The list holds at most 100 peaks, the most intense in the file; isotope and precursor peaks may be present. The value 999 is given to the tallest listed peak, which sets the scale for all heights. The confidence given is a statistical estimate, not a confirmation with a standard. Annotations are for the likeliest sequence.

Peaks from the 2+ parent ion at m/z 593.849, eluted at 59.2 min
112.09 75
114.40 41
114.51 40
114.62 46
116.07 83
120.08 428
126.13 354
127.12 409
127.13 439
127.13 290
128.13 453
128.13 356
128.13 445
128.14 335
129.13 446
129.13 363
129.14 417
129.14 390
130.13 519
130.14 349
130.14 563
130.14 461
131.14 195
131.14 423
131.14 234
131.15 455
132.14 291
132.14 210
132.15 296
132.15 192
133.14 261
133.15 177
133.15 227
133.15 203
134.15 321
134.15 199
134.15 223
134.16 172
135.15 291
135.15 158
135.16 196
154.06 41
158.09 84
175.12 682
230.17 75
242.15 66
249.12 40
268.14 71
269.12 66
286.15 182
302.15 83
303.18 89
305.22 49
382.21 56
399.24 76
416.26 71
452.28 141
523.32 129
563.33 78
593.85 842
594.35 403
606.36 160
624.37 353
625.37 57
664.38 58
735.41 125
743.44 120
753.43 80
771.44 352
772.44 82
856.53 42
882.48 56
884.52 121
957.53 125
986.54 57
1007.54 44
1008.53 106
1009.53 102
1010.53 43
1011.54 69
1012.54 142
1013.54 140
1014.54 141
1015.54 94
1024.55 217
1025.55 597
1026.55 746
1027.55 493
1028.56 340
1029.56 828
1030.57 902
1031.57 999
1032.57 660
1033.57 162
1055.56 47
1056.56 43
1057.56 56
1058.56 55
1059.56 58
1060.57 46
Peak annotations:
mz,ion
112.09,R-NH3 immonium
120.08,F immonium
126.13,reporter
127.12,reporter
127.13,reporter
127.13,reporter
128.13,reporter
128.13,reporter
128.13,reporter
128.14,reporter
129.13,reporter
129.13,reporter
129.14,reporter
129.14,reporter
130.13,reporter
130.14,reporter
130.14,reporter
130.14,reporter
131.14,reporter
131.14,reporter
131.14,reporter
131.15,reporter
132.14,reporter
132.14,reporter
132.15,reporter
132.15,reporter
133.14,reporter
133.15,reporter
133.15,reporter
133.15,reporter
134.15,reporter
134.15,reporter
134.15,reporter
134.16,reporter
135.15,reporter
135.15,reporter
135.16,reporter
158.09,y1-NH3
175.12,y1
286.15,y2-NH3
303.18,y2
305.22,whole tag
399.24,y3-NH3
416.26,y3
452.28,b1
523.32,b2
563.33,y4
593.85,parent^2
594.35,parent^2 isotope
606.36,b3-H2O
624.37,b3
625.37,b3 isotope
664.38,y5
735.41,y6
743.44,a4
753.43,b4-H2O
771.44,b4
772.44,b4 isotope
856.53,a5
884.52,b5
Assignment: [TMTpro]-FATFLQR 0.99
Modifications: a TMTpro tag on the N-terminus | Formula: C50[13C]7H88N12[15N]2O13 | Explained intensity: 67% | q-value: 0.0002 | Measured neutral mass: 1185.683 Da | Order not shown by the fragments: none

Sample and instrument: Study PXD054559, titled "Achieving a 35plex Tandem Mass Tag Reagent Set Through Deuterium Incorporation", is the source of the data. The specimen is from Homo sapiens. Sample details: material: cells. For digestion, trypsin was used. Ion dissociation was performed by HCD.